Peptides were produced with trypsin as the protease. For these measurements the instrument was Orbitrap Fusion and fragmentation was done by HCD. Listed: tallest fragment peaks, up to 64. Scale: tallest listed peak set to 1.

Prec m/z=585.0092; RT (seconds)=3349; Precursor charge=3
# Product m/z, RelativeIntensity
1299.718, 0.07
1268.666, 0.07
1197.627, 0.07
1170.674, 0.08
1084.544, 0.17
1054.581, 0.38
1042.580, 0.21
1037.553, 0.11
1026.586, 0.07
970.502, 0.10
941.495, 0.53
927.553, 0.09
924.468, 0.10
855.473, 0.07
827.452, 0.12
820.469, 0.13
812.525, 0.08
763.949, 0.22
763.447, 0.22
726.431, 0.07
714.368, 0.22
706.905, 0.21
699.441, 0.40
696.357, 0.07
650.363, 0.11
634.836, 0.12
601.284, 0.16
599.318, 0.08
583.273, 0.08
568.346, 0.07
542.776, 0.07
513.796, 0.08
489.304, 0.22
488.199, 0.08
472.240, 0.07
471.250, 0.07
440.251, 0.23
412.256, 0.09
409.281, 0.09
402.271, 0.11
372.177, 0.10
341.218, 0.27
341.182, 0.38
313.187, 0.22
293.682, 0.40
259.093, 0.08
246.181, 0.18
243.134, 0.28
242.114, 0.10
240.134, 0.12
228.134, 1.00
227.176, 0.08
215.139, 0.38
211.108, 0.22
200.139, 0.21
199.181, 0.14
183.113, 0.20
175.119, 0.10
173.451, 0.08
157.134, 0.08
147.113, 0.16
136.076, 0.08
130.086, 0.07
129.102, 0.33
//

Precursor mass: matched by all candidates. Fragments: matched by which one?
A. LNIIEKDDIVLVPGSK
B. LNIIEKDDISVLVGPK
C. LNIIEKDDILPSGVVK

C: LNIIEKDDILPSGVVK.

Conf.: very strong, 99%
Ions assigned:
  147.113 y1
  246.181 y2
  402.271 y4
  489.304 y5
  293.682 y6^2
  699.441 y7
  812.525 y8
  927.553 y9
  1042.580 y10
  1170.674 y11
  1299.718 y12
  650.363 y12^2
  706.905 y13^2
  763.447 y14^2
  820.469 y15^2
  228.134 b2
  341.218 b3
  941.495 b8
  471.250 b8^2
  1054.581 b9
  129.102 y1-H2O
  130.086 y1-NH3
  568.346 y6-H2O
  211.108 b2-NH3
  924.468 b8-NH3
  1037.553 b9-NH3
  200.139 a2
  1026.586 a9
  199.181 internal II-CO
  227.176 internal II
  242.114 internal PSG
  341.182 internal PSGV
  440.251 internal PSGVV
  472.240 internal KDDI
  488.199 internal EKDD
  763.949 y14^2 isotope
Probable co-eluting peptide: IEEIALNDEYFIKR [z=3] - y1 175.119, b2 243.134, b3 372.177, y5 726.431, y6 855.473, y7 970.502, y8 1084.544, y9 1197.627, y10 1268.666